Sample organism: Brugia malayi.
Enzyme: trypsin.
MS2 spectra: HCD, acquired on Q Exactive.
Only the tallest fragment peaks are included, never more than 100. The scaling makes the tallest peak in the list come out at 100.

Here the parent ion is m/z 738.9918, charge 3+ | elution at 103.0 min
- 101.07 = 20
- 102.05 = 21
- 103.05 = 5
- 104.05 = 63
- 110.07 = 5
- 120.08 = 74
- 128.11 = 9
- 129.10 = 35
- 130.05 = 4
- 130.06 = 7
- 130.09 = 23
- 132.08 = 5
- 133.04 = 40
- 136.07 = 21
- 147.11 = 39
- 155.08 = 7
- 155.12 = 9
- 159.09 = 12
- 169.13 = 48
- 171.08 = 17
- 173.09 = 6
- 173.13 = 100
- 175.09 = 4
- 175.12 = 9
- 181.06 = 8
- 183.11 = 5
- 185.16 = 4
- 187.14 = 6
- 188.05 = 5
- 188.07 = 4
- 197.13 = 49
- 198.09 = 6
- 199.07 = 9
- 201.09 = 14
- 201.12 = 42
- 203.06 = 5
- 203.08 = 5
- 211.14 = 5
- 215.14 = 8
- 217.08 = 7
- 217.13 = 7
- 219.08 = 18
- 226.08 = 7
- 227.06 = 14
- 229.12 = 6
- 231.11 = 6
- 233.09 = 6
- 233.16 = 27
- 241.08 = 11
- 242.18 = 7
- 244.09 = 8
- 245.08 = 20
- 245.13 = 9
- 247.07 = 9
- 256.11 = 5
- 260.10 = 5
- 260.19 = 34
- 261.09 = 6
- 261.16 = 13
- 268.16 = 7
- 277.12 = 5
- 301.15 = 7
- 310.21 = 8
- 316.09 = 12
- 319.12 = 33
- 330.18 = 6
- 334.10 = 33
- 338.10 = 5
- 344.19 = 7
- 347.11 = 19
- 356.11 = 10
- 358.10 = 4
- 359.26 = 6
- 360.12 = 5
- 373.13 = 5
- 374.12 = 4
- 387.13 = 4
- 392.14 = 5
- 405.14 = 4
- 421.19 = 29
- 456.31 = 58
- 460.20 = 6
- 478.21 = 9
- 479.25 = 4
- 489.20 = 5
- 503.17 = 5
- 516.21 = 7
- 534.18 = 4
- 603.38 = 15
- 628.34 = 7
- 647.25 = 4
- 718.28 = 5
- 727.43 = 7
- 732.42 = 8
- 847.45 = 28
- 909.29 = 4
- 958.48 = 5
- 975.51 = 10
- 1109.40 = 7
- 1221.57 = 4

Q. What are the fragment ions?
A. Q immonium = 101.07, E immonium = 102.05, M immonium = 104.05, F immonium = 120.08, y1-H2O = 129.10, y1-NH3 = 130.09, y1 = 147.11, a2 = 173.13, b2-H2O = 183.11, b2 = 201.12, y2-H2O = 242.18, y2 = 260.19, int. PVI = 310.21, int. MSD-H2O = 316.09, int. MSD = 334.10, int. FPV = 344.19, int. EED-H2O = 356.11, y3 = 359.26, int. QDE = 373.13, int. EED = 374.12, int. DEF = 392.14, int. SDMA = 405.14, y4 = 456.31, y8-H2O^2+ = 479.25, int. DEFP = 489.20, b5-H2O = 516.21, y5 = 603.38, b6-H2O = 647.25, b7-H2O = 718.28, y6 = 732.42, y7 = 847.45, y8-NH3 = 958.48, y8 = 975.51, b10 = 1109.40, y10 = 1221.57

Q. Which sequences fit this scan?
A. TVMSDMAEEDMQDEFPVIK (confidence 99%)